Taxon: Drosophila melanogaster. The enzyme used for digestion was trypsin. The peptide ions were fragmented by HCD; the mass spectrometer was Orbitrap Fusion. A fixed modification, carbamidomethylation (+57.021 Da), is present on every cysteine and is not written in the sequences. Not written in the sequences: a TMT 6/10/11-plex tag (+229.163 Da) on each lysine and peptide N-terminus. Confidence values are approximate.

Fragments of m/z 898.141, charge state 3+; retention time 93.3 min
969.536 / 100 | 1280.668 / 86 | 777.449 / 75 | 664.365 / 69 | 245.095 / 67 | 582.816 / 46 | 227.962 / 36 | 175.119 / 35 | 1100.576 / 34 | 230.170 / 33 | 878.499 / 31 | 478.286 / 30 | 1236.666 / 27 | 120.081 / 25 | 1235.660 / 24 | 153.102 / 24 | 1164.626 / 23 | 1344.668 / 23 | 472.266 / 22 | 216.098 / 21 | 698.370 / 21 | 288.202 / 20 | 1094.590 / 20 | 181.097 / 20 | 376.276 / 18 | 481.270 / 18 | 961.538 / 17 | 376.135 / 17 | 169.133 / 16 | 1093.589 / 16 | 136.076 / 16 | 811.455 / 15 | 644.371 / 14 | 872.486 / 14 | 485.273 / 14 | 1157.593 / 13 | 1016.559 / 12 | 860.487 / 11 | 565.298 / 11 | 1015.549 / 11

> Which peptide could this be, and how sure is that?
TFWLTTNAAIPM[+15.9949]MPVENIEIR
P(correct): 95%

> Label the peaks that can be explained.
ion	m/z
y_8	969.536
y_11-64	1280.668
b_4	777.449
b_3	664.365
internal PM[+15.9949]	245.095
y_1	175.119
y_9	1100.576
whole tag	230.170
b_5	878.499
b_2	478.286
b_9 isotope	1236.666
imm(F)	120.081
b_9	1235.660
b_8	1164.626
y_11	1344.668
internal TN	216.098
y_2	288.202
b_7 isotope	1094.590
b_6-18	961.538
internal PM[+15.9949]M	376.135
b_7	1093.589
y_5	644.371
y_7	872.486
y_8^2+	485.273
b_5-18	860.487

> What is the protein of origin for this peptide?
Collagen alpha-1(IV) chain (Col4a1, P08120), residues 1630 to 1650 (not unique: other genes encoding it, 1).

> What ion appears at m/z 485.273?
The ion y_8^2+ gives the peak at m/z 485.273; it corresponds to the last 8 residues (PVENIEIR), charge 2+.

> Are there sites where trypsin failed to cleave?
It has none.

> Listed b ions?
b2, b3, b4, b5, b7, b8 and b9.